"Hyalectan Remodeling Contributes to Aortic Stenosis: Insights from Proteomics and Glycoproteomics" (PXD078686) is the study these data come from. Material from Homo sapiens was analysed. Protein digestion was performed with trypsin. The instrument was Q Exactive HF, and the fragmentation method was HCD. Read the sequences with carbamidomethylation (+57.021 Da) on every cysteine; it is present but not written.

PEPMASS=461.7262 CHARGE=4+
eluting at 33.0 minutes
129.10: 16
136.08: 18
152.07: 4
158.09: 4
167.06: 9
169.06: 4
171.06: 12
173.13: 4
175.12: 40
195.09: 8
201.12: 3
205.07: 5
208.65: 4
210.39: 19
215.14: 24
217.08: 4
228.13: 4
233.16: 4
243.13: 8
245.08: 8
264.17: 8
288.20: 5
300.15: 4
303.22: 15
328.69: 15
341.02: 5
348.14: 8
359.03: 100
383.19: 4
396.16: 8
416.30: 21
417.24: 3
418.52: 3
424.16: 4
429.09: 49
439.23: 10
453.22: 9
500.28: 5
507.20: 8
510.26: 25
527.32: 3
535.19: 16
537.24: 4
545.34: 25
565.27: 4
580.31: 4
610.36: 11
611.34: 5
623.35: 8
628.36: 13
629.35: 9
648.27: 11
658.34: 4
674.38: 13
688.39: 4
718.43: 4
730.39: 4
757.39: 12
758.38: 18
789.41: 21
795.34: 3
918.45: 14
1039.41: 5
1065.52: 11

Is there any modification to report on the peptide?
No reportable modification.

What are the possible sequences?
IEGGDGHLFEDEEIKR, probability 99%

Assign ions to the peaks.
  175.12 y1+
  303.22 y2+
  416.30 y3+
  208.65 y3++
  545.34 y4+
  674.38 y5+
  789.41 y6+
  918.45 y7+
  1065.52 y8+
  658.34 y10++
  439.23 y10+++
  243.13 b2+
  300.15 b3+
  158.09 y1-NH3+
  264.17 y4-H2O++
  328.69 y5-H2O++
  648.27 b7-H2O+
  215.14 a2+

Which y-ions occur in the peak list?
y1, y2, y3, y4, y5, y6, y7, y8 and y10.

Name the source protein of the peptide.
Periostin (POSTN, Q15063), residues 791 to 806.